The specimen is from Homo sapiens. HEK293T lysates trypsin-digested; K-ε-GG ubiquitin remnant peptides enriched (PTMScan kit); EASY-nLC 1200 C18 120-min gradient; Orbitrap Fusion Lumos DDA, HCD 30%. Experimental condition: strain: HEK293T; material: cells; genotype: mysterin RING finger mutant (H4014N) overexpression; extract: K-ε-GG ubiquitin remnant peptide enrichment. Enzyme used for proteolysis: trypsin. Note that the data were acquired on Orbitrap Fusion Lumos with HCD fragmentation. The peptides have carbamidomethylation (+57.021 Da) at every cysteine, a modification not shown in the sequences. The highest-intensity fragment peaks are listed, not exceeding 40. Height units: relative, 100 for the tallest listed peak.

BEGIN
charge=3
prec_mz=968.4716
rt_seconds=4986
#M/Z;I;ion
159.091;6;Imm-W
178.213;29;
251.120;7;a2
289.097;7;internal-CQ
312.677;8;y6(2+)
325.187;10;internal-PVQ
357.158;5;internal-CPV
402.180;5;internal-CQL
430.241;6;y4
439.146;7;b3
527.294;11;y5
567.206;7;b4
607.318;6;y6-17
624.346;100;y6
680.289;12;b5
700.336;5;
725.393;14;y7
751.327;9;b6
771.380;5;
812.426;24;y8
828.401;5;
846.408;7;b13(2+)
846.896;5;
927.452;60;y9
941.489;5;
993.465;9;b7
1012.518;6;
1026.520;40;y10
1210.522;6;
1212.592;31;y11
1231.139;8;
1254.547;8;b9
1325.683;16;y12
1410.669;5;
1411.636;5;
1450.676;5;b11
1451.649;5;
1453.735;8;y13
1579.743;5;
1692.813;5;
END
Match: MFCQLAK(+114.04)TCPVQLWVDSTPPPGTR 99%
Modified residues: a diglycine remnant of ubiquitin on K7; Theoretical neutral mass: 2902.3928 Da; Mass error: +0.0 ppm; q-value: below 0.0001; Source protein: Cellular tumor antigen p53 (TP53, P04637); Location: 133-156; Species: Homo sapiens; Observed mass: 2902.393 Da; Stretches of unproven order: M1-C3, T8-C9, P10-V11, P21-R24